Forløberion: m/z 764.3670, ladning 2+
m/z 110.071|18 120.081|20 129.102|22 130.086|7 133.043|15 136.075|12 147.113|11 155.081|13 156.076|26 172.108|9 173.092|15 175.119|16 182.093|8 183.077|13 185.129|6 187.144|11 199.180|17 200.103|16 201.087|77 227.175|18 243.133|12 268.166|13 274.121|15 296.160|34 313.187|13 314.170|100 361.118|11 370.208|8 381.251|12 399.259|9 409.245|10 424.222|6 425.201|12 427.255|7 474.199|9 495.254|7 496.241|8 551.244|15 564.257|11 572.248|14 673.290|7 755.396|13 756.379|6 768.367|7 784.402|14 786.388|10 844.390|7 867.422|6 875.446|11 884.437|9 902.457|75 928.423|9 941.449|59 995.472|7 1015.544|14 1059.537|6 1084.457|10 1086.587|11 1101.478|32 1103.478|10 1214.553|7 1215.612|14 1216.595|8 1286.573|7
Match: EALIC(cam)PTC(cam)NVTIH (0.99)
Chemical formula: C64H106N18O21S2 | Calculated mass: 1526.7221 Da | Precursor error: -1.8 ppm | From protein: Rho guanine nucleotide exchange factor 2 (ARHGEF2, Q92974) | Taxon: Homo sapiens | Measured neutral mass: 1526.719 Da | Order taken from the database: E1-A2, T7-V10, T11-I12
Fragment ions: {"y1": 156.076, "y3": 370.208, "y7": 844.390, "y8": 941.449, "y9": 1101.478, "y9++": 551.244, "y10": 1214.553, "b2": 201.087, "b3": 314.170, "b4": 427.255, "y9-NH3": 1084.457, "b2-H2O": 183.077, "b3-H2O": 296.160, "b4-H2O": 409.245, "a2": 173.092, "a4": 399.259, "int(AL)": 185.129, "int(LI-CO)": 199.180, "int(LI)": 227.175, "int(IC(cam))": 274.121, "int(PTC(cam)NV)": 572.248, "immonium H": 110.071, "immonium C(cam)": 133.043}

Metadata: Sample organism: Homo sapiens. Sample details: material: peripheral blood mononuclear cell nuclear extract; treatment: none (nuclear proteome); extract: nuclear extract, FASP digest; method: label-free, SAX fractionation; fraction: SAX pH 11. Fragmentation by HCD.